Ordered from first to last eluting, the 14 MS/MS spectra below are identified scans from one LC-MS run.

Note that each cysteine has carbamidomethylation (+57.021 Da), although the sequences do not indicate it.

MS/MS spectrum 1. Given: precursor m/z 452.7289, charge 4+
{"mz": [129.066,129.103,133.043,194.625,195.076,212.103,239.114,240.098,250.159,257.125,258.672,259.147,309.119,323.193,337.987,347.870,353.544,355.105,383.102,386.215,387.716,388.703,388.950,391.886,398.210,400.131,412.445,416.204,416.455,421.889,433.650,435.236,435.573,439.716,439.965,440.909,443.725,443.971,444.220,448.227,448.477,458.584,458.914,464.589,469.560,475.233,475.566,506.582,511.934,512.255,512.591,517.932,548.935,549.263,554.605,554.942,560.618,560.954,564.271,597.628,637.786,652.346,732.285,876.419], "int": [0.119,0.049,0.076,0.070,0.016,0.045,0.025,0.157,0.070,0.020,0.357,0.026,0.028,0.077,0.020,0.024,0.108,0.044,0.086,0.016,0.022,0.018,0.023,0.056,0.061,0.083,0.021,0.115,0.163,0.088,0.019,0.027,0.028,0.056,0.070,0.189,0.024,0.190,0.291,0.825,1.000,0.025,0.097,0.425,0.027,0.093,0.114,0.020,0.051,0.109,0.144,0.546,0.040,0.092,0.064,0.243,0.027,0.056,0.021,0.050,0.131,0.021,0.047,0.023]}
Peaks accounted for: 258.672: y4++, 323.193: y5++ +E, 387.716: y6++ +E, 353.544: y8+++ +RK, 391.886: y9+++ +D, 440.909: y10+++ +F, 464.589: y11+++ +A, 517.932: y12+++ +C, 388.703: y12++++, 560.618: y13+++ +Q, 257.125: b2 +QQ, 554.605: b13+++, 129.103: y1-H2O, 250.159: y4-NH3++, 652.346: y10-NH3++, 239.114: b2-H2O, 240.098: b2-NH3, 400.131: b3-NH3, 732.285: b6-H2O, 637.786: b10-H2O++, 448.227: parent-H2O++++, 448.477: parent-NH3++++, 133.043: imm C(cam), 388.950: y12++++ 13C
Best hit: QQCAFDRKEEGRRK
Estimated probability: 99%
Other contenders: none found
Backbone bonds with an ion: 10 of 13
Precursor neutral mass: 1806.886 Da
Residues the ladder does not order: R7-K8, G11-R13

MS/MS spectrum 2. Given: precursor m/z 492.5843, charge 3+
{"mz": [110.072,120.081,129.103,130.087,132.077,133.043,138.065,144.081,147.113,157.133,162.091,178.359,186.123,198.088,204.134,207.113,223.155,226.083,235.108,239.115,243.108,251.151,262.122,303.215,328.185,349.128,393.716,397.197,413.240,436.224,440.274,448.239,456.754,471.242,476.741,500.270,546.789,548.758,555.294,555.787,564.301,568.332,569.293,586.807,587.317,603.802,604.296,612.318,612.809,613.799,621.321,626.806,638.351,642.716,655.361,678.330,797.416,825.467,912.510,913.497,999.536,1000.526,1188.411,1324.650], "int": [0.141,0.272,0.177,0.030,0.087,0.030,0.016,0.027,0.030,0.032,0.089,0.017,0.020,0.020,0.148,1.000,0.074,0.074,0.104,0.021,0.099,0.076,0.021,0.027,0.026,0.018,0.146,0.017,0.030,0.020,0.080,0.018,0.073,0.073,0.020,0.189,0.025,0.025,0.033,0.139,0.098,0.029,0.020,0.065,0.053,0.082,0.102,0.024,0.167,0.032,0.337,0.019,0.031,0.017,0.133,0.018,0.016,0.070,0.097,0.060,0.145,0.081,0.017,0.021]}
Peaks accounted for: 147.113: y1 +K, 303.215: y2 +R, 440.274: y3 +H, 568.332: y4 +Q, 655.361: y5 +S, 328.185: y5++, 825.467: y7 +GL, 413.240: y7++, 912.510: y8 +S, 456.754: y8++, 999.536: y9 +S, 500.270: y9++, 564.301: y10++ +Q, 621.321: y11++ +N, 235.108: b2 +SF, 129.103: y1-H2O, 130.087: y1-NH3, 448.239: y8-NH3++, 555.294: y10-H2O++, 555.787: y10-NH3++, 612.318: y11-H2O++, 612.809: y11-NH3++, 207.113: a2, 243.108: internal NQ, 110.072: imm H, 120.081: imm F
Best hit: SFNQSSGLSQHRK
Estimated probability: 99%
Other contenders: none found
Backbone bonds with an ion: 10 of 12
Precursor neutral mass: 1474.731 Da
Residues the ladder does not order: S1-F2, G7-L8

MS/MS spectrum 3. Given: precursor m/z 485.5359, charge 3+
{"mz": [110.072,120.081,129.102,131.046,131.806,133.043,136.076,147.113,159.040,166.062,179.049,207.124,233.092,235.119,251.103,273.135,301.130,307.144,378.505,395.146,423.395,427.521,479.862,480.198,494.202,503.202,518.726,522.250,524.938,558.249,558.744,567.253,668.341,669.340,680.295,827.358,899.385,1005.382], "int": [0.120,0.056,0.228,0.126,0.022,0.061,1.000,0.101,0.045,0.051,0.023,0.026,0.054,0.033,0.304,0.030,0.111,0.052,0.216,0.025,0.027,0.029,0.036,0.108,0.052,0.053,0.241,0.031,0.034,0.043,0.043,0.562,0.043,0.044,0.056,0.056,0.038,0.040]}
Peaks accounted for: 147.113: y1 +K, 307.144: y2 +C, 899.385: y6, 518.726: y7++ +H, 567.253: y8++ +P, 378.505: y8+++, 159.040: b1 +(carb)-D, 129.102: y1-H2O, 558.249: y8-H2O++, 558.744: y8-NH3++, 131.046: a1, 479.862: parent-NH3+++, 207.124: internal PH-CO, 235.119: internal PH, 680.295: internal PHRCE, 827.358: internal PHRCEF, 110.072: imm H, 120.081: imm F, 133.043: imm C(cam), 136.076: imm Y
Best hit: (carb)-DYPHRCEFCK
Estimated probability: 99%
Other contenders: none found
Backbone bonds with an ion: 6 of 9
Precursor neutral mass: 1453.586 Da
Residues the ladder does not order: R5-F8

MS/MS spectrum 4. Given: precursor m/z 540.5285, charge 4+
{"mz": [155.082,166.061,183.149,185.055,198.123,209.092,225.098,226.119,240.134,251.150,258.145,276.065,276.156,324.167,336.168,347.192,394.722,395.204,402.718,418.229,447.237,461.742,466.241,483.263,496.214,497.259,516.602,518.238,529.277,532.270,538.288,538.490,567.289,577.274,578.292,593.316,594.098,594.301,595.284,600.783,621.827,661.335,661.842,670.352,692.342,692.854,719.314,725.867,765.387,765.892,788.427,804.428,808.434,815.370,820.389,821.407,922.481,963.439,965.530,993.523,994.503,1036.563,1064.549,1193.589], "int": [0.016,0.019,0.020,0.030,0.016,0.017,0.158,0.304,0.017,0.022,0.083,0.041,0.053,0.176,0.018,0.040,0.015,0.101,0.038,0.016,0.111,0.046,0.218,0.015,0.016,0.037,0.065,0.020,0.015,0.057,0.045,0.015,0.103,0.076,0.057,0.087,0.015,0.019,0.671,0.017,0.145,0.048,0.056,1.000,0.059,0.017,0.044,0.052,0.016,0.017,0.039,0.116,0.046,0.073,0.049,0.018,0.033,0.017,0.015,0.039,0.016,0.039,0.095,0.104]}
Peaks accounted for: 276.156: y2 +EK, 347.192: y3 +A, 418.229: y4 +A, 532.270: y5 +N, 593.316: y11++, 621.827: y12++ +G, 670.352: y13++ +P, 447.237: y13+++, 225.098: b2 +SH, 324.167: b3 +V, 395.204: b4 +A, 466.241: b5 +A, 595.284: b6 +E, 692.342: b7 +P, 820.389: b8 +Q, 258.145: y2-H2O, 661.842: y13-NH3++, 725.867: y14-NH3++, 577.274: b6-H2O, 567.289: a6, 155.082: internal PG, 198.123: internal PQ-CO, 226.119: internal PQ
Best hit: SHVAAEPQPGPSRALENAAEK
Estimated probability: 99%
Other contenders: none found
Backbone bonds with an ion: 13 of 20
Precursor neutral mass: 2158.085 Da
Residues the ladder does not order: S1-H2, P11-E16, E20-K21

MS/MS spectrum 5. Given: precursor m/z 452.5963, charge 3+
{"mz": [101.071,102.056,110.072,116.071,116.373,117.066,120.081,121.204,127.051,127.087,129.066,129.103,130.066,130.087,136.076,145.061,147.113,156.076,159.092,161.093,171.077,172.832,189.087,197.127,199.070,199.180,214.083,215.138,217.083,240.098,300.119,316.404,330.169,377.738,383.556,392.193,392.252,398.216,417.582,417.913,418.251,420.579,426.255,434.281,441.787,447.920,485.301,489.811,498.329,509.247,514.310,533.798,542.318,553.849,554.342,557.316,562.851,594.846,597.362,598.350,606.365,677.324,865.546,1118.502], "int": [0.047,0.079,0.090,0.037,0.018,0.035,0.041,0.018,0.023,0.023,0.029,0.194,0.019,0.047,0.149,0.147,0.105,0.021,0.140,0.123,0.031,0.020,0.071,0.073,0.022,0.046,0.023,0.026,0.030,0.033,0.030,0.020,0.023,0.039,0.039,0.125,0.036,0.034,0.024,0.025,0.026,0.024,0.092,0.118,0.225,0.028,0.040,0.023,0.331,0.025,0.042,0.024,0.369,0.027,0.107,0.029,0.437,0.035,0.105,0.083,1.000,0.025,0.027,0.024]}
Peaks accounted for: 147.113: y1 +K, 514.310: y4 +PRN, 392.252: y6++ +LR, 441.787: y7++ +V, 498.329: y8++ +I, 562.851: y9++ +E, 606.365: y10++ +S, 145.061: b1 +(carb)-T, 129.103: y1-H2O, 130.087: y1-NH3, 865.546: y7-NH3, 489.811: y8-NH3++, 553.849: y9-H2O++, 554.342: y9-NH3++, 597.362: y10-H2O++, 214.083: b2-H2O, 117.066: a1, 189.087: internal SE-CO, 199.070: internal SE-H2O, 217.083: internal SE, 330.169: internal SEI, 102.056: imm E
Best hit: (carb)-TSEIVLRPRNK
Estimated probability: 99%
Other contenders: none found
Backbone bonds with an ion: 7 of 10
Precursor neutral mass: 1354.767 Da
Residues the ladder does not order: L6-R7, P8-N10

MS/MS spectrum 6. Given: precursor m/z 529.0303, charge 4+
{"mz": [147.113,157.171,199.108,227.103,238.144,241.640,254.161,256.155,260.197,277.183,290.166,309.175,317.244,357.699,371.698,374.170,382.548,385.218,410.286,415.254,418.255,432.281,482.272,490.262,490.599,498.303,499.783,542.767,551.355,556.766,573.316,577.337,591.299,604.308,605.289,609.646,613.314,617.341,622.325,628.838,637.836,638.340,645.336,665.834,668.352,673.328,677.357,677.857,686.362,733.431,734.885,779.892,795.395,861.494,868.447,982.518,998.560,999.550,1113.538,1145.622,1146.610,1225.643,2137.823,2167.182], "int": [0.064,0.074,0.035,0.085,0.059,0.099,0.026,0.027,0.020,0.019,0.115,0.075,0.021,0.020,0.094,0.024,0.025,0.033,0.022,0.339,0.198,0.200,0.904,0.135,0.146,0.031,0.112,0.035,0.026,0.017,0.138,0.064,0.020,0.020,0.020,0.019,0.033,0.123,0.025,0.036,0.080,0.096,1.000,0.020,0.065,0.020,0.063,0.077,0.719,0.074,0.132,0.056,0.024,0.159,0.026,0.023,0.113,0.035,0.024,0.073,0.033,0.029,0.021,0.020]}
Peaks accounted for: 147.113: y1 +K, 260.197: y2 +L, 577.337: y5 +PGY, 733.431: y6 +R, 861.494: y7 +Q, 998.560: y8 +H, 499.783: y8++, 1145.622: y9 +F, 573.316: y9++, 382.548: y9+++, 637.836: y10++ +E, 686.362: y11++ +P, 734.885: y12++ +P, 490.262: y12+++, 254.161: b2 +PR, 482.272: b4 +ID, 241.640: b4++, 645.336: b5 +Y, 371.698: b6++ +P, 677.357: y11-H2O++, 617.341: a5, 199.108: internal PE-CO, 227.103: internal PE, 374.170: internal PEF, 385.218: internal RID, 795.395: internal PEFHQR, 490.599: y12+++ 13C, 638.340: y10++ 13C, 677.857: y11-H2O++ 13C
Best hit: PRIDYPPEFHQRPGYLK
Estimated probability: 99%
Other contenders: none found
Backbone bonds with an ion: 12 of 16
Precursor neutral mass: 2112.092 Da
Residues the ladder does not order: P1-R2, I3-D4, P13-Y15

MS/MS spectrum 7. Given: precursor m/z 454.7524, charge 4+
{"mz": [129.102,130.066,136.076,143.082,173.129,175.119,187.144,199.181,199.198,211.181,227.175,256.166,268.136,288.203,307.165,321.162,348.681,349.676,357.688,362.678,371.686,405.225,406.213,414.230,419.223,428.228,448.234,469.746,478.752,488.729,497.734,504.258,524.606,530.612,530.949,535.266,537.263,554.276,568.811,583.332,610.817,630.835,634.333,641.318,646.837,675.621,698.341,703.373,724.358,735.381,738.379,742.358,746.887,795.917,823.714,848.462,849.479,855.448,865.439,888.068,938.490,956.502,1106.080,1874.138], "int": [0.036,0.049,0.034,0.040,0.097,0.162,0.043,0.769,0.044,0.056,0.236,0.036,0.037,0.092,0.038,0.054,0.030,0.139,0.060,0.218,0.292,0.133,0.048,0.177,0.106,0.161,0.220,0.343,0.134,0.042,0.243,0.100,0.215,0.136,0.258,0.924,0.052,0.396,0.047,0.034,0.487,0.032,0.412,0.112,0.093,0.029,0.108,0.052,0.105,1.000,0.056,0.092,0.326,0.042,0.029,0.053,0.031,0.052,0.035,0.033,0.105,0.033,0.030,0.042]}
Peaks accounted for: 175.119: y1 +R, 288.203: y2 +L, 448.234: y3 +C, 535.266: y4 +S, 268.136: y4++, 634.333: y5 +V, 735.381: y6 +T, 848.462: y7 +I, 703.373: y11++, 746.887: y12++ +S, 530.612: y13+++ +P, 227.175: b2 +LL, 738.379: y12-NH3++, 849.479: b7-H2O, 199.181: a2, 504.258: internal PSYR, 641.318: internal PSYRH, 742.358: internal PSYRHT, 136.076: imm Y, 530.949: y13+++ 13C
Best hit: LLPSYRHTITVSCLR
Estimated probability: 99%
Other contenders: none found
Backbone bonds with an ion: 10 of 14
Precursor neutral mass: 1814.980 Da
Residues the ladder does not order: Y5-T8

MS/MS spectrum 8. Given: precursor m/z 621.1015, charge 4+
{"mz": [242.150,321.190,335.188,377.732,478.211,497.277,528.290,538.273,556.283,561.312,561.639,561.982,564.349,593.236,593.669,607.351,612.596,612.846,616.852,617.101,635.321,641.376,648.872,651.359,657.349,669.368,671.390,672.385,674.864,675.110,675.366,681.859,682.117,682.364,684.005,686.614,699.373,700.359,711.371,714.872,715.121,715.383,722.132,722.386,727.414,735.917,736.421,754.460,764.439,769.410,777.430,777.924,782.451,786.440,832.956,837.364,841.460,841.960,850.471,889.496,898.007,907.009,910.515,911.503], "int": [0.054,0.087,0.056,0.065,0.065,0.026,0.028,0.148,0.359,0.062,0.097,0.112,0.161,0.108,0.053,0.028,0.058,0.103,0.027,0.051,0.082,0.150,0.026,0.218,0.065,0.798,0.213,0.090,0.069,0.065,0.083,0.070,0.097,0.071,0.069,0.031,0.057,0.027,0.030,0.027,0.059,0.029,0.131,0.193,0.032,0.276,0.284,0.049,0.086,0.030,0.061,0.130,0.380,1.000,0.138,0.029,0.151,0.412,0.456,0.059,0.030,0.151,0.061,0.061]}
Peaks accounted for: 564.349: y9++, 671.390: y11++ +VD, 735.917: y12++ +E, 786.440: y13++ +T, 850.471: y14++ +Q, 907.009: y15++ +L, 556.283: b5, 669.368: b6 +I, 335.188: b6++, 782.451: b7 +L, 910.515: b8 +Q, 777.430: y13-H2O++, 777.924: y13-NH3++, 841.460: y14-H2O++, 841.960: y14-NH3++, 898.007: y15-H2O++, 538.273: b5-H2O, 651.359: b6-H2O, 764.439: b7-H2O, 497.277: b9-H2O++, 528.290: a5, 641.376: a6, 754.460: a7, 242.150: internal LQ, 736.421: y12++ 13C
Best hit: EQRAAILQTEVDALRLRLEEK
Estimated probability: 90%
Other contenders: none found
Backbone bonds with an ion: 7 of 20
Precursor neutral mass: 2480.377 Da
Residues the ladder does not order: E1-A5, V11-D12, A13-K21

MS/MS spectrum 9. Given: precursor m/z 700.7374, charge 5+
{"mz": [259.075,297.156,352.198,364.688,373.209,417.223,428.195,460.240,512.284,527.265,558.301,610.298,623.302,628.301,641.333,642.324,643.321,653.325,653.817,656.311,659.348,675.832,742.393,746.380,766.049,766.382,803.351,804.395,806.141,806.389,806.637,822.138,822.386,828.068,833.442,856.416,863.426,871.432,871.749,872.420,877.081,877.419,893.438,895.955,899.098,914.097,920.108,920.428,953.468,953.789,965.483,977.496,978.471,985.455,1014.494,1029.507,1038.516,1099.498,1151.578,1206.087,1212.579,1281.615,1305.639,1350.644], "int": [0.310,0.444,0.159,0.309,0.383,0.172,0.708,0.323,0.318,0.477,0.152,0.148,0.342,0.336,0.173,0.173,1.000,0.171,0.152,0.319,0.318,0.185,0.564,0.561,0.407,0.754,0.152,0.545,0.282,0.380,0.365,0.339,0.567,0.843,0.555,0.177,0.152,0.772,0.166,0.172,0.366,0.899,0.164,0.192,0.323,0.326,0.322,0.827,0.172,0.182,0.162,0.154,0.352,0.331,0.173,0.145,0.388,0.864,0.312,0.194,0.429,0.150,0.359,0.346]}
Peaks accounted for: 610.298: y5, 985.455: y8 +NNF, 1099.498: y9 +N, 1212.579: y10 +L, 895.955: y15++, 953.468: y16++ +D, 1038.516: y18++ +AV, 766.049: y20+++ +GY, 1206.087: y21++ +D, 804.395: y21+++, 828.068: y22+++ +A, 920.108: y24+++ +EM(ox), 512.284: b6, 643.321: b7 +M, 742.393: b8 +V, 871.432: b9 +E, 877.081: b25+++, 1029.507: y18-H2O++, 352.198: b4-H2O, 297.156: internal PGAA, 428.195: internal PGAAM, 527.265: internal PGAAMV, 766.382: y20+++ 13C, 877.419: b25+++ 13C
Best hit: SKPGAAMVEM(ox)ADGYAVDRAITHLNNNFMFGQK
Estimated probability: 90%
Other contenders: none found
Backbone bonds with an ion: 15 of 31
Precursor neutral mass: 3498.651 Da
Residues the ladder does not order: S1-A6, G13-Y14, A15-V16, R18-H22, N26-F27, M28-K32

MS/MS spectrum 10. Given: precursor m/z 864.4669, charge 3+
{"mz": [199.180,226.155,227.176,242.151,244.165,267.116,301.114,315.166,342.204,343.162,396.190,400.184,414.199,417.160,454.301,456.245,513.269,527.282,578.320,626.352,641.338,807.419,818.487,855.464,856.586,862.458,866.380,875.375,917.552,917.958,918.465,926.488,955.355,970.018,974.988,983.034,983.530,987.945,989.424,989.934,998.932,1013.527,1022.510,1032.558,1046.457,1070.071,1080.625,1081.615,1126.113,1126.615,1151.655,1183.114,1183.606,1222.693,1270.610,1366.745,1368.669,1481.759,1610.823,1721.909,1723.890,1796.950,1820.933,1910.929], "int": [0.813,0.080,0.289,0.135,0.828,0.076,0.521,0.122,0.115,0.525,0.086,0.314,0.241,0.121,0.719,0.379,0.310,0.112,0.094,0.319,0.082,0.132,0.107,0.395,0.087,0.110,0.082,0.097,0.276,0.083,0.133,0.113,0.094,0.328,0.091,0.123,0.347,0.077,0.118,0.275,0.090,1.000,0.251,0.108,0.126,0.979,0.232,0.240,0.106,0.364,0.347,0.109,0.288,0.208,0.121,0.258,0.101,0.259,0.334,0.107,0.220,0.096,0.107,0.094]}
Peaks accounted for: 244.165: y2 +PK, 454.301: y4 +PI, 818.487: y7 +QHV, 917.552: y8 +V, 1080.625: y9 +Y, 1151.655: y10 +A, 1222.693: y11 +A, 1366.745: y13 +GS, 1481.759: y14 +D, 1610.823: y15 +E, 1723.890: y16 +L, 862.458: y16++, 926.488: y17++ +Q, 983.034: y18++ +I, 1032.558: y19++ +V, 227.176: b2 +LI, 342.204: b3 +D, 527.282: b5 +GQ, 626.352: b6 +V, 226.155: y2-H2O, 917.958: y17-NH3++, 199.180: a2, 301.114: internal DGQ, 400.184: internal DGQV, 414.199: internal IDGQ, 918.465: y17-NH3++ 13C, 983.530: y18++ 13C
Best hit: LIDGQVIQLEDGSAAYVQHVPIPK picked at isotope +1
Estimated probability: 90%
Other contenders: none found
Backbone bonds with an ion: 16 of 23
Precursor neutral mass: 2590.379 Da (M+1 peak)
Residues the ladder does not order: G4-Q5, G12-S13, Q18-V20, P21-I22, P23-K24

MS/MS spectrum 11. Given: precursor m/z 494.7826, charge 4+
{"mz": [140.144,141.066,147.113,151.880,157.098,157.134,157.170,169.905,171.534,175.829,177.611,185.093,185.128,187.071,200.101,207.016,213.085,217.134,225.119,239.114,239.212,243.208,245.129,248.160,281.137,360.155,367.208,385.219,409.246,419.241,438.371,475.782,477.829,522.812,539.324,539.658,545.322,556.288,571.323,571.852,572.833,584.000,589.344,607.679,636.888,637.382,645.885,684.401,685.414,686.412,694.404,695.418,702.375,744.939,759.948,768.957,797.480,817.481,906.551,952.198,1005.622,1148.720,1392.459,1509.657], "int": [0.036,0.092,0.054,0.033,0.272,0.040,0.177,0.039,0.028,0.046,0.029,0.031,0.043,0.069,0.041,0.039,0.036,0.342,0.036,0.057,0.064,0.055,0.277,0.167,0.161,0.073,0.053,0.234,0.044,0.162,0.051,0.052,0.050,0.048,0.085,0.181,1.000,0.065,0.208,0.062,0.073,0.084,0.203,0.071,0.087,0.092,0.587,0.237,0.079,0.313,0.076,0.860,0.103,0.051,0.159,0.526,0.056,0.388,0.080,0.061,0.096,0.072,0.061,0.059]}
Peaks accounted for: 147.113: y1 +K, 248.160: y2 +T, 385.219: y3 +H, 571.323: y5 +SV, 684.401: y6 +L, 797.480: y7 +I, 589.344: y10++ +SRH, 645.885: y11++ +L, 695.418: y12++ +V, 768.957: y13++ +F, 817.481: y14++ +P, 545.322: y14+++, 409.246: y14++++, 157.098: b1 +(carb)-I, 367.208: y3-H2O, 686.412: y12-H2O++, 759.948: y13-H2O++, 694.404: b12-H2O++, 185.093: internal DP-CO, 187.071: internal AD, 213.085: internal DP, 217.134: internal PF-CO, 239.114: internal HT, 245.129: internal PF, 360.155: internal DPF
Best hit: (carb)-IADPFVLSRHILSVHTK
Estimated probability: 99%
Other contenders: none found
Backbone bonds with an ion: 12 of 16
Precursor neutral mass: 1975.101 Da
Residues the ladder does not order: A2-D3, S8-H10, S13-V14

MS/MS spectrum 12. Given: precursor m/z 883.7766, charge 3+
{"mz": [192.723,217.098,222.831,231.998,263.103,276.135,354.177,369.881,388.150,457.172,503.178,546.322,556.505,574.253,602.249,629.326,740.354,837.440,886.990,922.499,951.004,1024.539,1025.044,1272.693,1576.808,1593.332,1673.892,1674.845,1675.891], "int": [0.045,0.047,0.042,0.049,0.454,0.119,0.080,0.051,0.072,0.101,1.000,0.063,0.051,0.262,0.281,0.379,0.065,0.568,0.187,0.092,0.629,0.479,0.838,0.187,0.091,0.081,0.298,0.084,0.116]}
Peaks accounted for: 629.326: y5, 1576.808: y13, 1673.892: y14 +P, 837.440: y14++, 886.990: y15++ +V, 922.499: y16++ +A, 951.004: y17++ +G, 1024.539: y18++ +F, 388.150: b3 +(pyro)-QEF, 503.178: b4 +D, 602.249: b5 +V, 740.354: y6-NH3, 574.253: a5, 263.103: internal FD, 276.135: internal FGA, 354.177: internal QQP, 1025.044: y18++ 13C
Best hit: (pyro)-QEFDVFGAVPFFAVRAQQPQQEK
Estimated probability: 90%
Other contenders: none found
Backbone bonds with an ion: 9 of 22
Precursor neutral mass: 2648.308 Da
Residues the ladder does not order: Q1-F3, F11-Q18, P19-K23

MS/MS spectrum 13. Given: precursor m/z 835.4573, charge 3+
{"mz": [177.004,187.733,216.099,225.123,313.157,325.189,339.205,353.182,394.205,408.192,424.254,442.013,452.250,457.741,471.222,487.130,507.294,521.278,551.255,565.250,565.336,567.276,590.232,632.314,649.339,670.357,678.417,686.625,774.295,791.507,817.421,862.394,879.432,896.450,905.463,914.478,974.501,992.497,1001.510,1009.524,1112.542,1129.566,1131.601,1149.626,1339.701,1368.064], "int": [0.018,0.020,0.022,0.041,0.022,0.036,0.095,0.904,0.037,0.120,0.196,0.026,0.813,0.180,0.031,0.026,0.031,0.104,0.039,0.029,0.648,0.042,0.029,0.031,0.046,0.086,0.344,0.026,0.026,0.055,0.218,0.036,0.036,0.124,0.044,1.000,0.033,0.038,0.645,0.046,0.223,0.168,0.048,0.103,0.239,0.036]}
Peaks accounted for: 408.192: y3 +CTK, 521.278: y4 +I, 649.339: y5 +Q, 817.421: y7 +PA, 914.478: y8 +P, 457.741: y8++, 1001.510: y9 +S, 1129.566: y10 +Q, 1339.701: y12 +PL, 670.357: y12++, 905.463: y16++, 632.314: y5-NH3, 1112.542: y10-NH3, 225.123: b2-NH3, 353.182: b3-NH3, 452.250: b4-NH3, 565.336: b5-NH3, 678.417: b6-NH3, 791.507: b7-NH3, 216.099: internal QS, 325.189: internal NPL, 339.205: internal PLQ, 471.222: internal LENN, 507.294: internal PPAQI
Best hit: QLQVLLLENNPLQSPPAQICTK
Estimated probability: 90%
Other contenders: none found
Backbone bonds with an ion: 9 of 21
Precursor neutral mass: 2503.350 Da
Residues the ladder does not order: Q1-L6, L7-N10, P11-L12, P16-A17, C20-K22

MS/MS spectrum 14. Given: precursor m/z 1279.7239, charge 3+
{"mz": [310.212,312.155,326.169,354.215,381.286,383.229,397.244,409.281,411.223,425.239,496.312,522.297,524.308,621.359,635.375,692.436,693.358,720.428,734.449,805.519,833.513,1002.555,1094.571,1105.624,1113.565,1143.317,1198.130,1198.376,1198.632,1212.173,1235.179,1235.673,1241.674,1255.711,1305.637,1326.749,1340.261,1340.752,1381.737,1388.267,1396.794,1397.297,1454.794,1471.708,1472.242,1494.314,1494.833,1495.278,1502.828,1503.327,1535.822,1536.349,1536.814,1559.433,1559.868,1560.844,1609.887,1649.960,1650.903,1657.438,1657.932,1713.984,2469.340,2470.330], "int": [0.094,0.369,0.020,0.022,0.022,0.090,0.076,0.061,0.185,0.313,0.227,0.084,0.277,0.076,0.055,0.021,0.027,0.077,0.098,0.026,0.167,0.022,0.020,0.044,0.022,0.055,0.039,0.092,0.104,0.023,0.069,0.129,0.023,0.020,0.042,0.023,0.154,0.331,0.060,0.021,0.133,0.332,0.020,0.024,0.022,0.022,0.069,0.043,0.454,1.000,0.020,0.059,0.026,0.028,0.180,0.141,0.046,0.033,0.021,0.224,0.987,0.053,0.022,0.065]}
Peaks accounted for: 693.358: y6, 2469.340: y22, 1235.179: y22++, 1340.261: y24++ +PL, 1396.794: y25++ +L, 1502.828: y27++ +PD, 1657.438: y30++ +PVL, 1713.984: y31++ +L, 312.155: b3 +VPD, 411.223: b4 +V, 524.308: b5 +L, 621.359: b6 +P, 720.428: b7 +V, 833.513: b8 +L, 1255.711: b12, 1649.960: b16, 354.215: y3-H2O, 1388.267: y25-NH3++, 1494.314: y27-NH3++, 383.229: a4, 496.312: a5, 692.436: a7, 805.519: a8, 310.212: internal VLP, 326.169: internal LPD, 409.281: internal VLPV, 425.239: internal PDVL, 635.375: internal PVLPDL, 1235.673: y22++ 13C, 1340.752: y24++ 13C, 1397.297: y25++ 13C, 1503.327: y27++ 13C
Best hit: VPDVLPVLPDLPLPAIQANYRPLPSLELISSFQPK
Estimated probability: 90%
Other contenders: none found
Backbone bonds with an ion: 12 of 34
Precursor neutral mass: 3836.150 Da
Residues the ladder does not order: V1-D3, P9-D10, P14-I16, Q17-I29, S30-K35

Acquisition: Derived from Homo sapiens. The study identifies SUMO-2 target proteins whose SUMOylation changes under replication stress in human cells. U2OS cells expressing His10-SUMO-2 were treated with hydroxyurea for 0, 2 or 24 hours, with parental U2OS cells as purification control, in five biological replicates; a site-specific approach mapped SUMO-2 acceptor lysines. Cleaved with trypsin. Fragmented using HCD.